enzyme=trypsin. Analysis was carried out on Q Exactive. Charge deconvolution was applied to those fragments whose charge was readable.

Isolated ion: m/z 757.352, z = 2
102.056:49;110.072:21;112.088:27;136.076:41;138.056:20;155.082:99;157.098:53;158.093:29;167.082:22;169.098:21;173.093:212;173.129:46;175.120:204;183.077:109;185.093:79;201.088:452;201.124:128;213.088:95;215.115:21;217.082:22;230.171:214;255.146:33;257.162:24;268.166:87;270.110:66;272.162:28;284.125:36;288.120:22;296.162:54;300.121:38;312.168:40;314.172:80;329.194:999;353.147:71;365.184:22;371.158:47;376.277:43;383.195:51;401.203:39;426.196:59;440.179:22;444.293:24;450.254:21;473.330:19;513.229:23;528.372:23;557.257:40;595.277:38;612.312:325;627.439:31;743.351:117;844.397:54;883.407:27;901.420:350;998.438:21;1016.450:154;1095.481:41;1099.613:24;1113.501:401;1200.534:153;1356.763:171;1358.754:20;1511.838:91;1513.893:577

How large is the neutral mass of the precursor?
1512.689 Da, i.e. (m/z − 1.00728) × 2.

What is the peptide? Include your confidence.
{"EAISPDGTMPADGPR": "confident"}

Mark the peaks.
mz,ion
102.056,a1
112.088,imm(R-NH3)
155.082,internal-GP
157.098,internal-SP-CO
158.093,y1-NH3
167.082,internal-SP-H2O
169.098,internal-PA
173.093,a2
173.129,internal-IS-CO
175.120,y1
183.077,b2-H2O
185.093,internal-SP
201.088,b2
201.124,internal-IS
213.088,internal-PD
255.146,y2-NH3
270.110,internal-PDG
272.162,internal-AIS
284.125,internal-PAD
296.162,b3-H2O
300.121,internal-SPD
312.168,y3-NH3
314.172,b3
329.194,y3
371.158,internal-PDGT
383.195,b4-H2O
401.203,b4
557.257,y11++
595.277,b6-H2O
612.312,y6
743.351,y7
844.397,y8
883.407,y9-H2O
901.420,y9
998.438,y10-H2O
1016.450,y10
1095.481,y11-H2O
1113.501,y11
1200.534,y12

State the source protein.
ABC-type transporter, periplasmic component (H16_A2383, Q0K943), residues 296 to 310.

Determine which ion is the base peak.
What appears at m/z 329.194 is y3, namely the last 3 residues (GPR), charge 1+.